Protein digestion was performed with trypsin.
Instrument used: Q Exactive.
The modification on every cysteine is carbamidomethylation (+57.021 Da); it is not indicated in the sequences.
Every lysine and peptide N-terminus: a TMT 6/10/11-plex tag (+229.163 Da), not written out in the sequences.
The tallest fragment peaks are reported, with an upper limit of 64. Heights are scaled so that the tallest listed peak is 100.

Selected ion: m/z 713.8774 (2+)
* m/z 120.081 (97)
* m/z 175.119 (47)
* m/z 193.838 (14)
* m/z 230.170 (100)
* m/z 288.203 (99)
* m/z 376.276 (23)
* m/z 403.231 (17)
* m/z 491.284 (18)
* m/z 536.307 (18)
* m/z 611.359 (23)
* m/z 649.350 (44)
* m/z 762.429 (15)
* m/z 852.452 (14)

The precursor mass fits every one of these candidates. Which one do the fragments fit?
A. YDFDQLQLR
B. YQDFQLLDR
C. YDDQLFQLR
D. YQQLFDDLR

Answer: D
Matched b and y ions per candidate: 2 for A, 2 for B, 2 for C and 5 for D.

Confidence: 99%
Peak assignments: [(175.119, "y1"), (288.203, "y2"), (403.231, "y3"), (649.350, "b3"), (762.429, "b4"), (120.081, "imm(F)"), (230.170, "whole tag")]